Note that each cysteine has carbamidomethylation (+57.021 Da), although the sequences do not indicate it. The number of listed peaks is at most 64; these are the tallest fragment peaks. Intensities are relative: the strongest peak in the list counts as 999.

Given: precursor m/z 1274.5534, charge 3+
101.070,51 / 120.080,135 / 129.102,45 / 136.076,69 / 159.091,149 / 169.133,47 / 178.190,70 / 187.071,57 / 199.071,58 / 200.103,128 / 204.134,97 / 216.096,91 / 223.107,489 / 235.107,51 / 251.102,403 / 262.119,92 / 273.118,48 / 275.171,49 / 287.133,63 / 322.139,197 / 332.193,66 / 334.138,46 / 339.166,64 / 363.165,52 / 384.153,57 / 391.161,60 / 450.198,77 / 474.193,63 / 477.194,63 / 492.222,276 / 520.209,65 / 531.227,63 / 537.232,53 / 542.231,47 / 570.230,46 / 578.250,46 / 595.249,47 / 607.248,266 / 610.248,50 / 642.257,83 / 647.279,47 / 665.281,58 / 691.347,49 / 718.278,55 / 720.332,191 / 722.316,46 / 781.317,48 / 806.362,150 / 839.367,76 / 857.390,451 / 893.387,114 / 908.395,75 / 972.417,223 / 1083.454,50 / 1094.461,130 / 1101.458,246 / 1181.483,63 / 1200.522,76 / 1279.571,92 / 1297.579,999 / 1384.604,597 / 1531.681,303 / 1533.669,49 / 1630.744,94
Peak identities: y2 = 204.13, y3 = 275.17, y4 = 332.19, y5 = 492.22, y6 = 607.25, y7 = 720.33, y8 = 857.39, y9 = 972.42, y10 = 1101.46, y11 = 1200.52, y12 = 1297.58, y13 = 1384.60, y14 = 1531.68, y15 = 1630.74, b2 = 251.10, b3 = 322.14, b4 = 450.20, b5 = 537.23, b6 = 665.28, b7 = 722.32, b8 = 908.40, b9 = 1094.46, y1-H2O = 129.10, y8-H2O = 839.37, y10-H2O = 1083.45, y10-H2O²⁺ = 542.23, y12-H2O = 1279.57, b5-NH3 = 520.21, b6-H2O = 647.28, a2 = 223.11, int. GE = 187.07, int. AQ = 200.10, int. QS = 216.10, int. YA = 235.11, int. FN = 262.12, int. SQG = 273.12, int. AQS = 287.13, int. GEF = 334.14, int. YAQ = 363.17, int. EFN = 391.16, int. WTGE = 474.19, immonium Q = 101.07, immonium F = 120.08, immonium Y = 136.08, immonium W = 159.09
Interpretation: SYAQSQGWWTGEGEFNFSEVFSPVEDHLDCGAGK (firm)
Mods: only the fixed ones; Formula: C170H233N43O57S; Theoretical neutral mass: 3820.6376 Da; Precursor error: +0.2 ppm; Matched intensity: 85%; Backbone bonds with an ion: 22 of 33; Observed mass: 3820.638 Da; Residues the ladder does not order: S1-Y2, T10-E19, G33-K34

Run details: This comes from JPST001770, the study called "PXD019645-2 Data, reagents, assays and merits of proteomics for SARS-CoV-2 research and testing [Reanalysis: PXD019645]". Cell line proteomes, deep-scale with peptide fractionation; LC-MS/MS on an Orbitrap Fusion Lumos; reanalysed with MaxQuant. The proteins were cleaved with trypsin. Measured on Orbitrap Fusion Lumos.